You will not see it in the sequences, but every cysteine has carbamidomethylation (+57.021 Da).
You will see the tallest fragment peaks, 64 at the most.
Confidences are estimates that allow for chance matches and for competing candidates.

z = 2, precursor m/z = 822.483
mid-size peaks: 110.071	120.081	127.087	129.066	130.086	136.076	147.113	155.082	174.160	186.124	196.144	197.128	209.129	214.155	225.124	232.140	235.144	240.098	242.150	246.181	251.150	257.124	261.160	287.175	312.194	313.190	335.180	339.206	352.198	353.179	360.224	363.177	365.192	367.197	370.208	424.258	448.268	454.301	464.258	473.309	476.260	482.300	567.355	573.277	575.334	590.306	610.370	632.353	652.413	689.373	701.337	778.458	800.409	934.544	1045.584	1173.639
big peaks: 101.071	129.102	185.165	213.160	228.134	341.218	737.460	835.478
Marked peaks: 101.071 = imm Q | 110.071 = imm H | 129.102 = y_1-H2O+ | 130.086 = y_1-NH3+ | 147.113 = y_1+ | 185.165 = a_2+ | 213.160 = b_2+ | 246.181 = y_2+ | 341.218 = b_3+ | 360.224 = y_3+ | 363.177 = GPAH internal | 365.192 = HLN internal | 370.208 = QIQ internal | 454.301 = b_4+ | 464.258 = HLNV internal | 473.309 = y_4+ | 610.370 = y_5+ | 632.353 = PAHLNV internal | 778.458 = y_7+ | 835.478 = y_8+ | 934.544 = y_9+ | 1045.584 = y_10-NH3+ | 1173.639 = y_11-NH3+
Assignment: IVQIQQVGPAHLNVK 99%
PTMs: none
Formula: C74H126N22O20
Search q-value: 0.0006
Taxon: Drosophila melanogaster
Precursor neutral mass: 1642.951 Da

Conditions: Taxon: Drosophila melanogaster. Experimental condition: extract: affinity pull-down. Proteins were cut into peptides with trypsin. How were the spectra acquired? On Q Exactive, using HCD.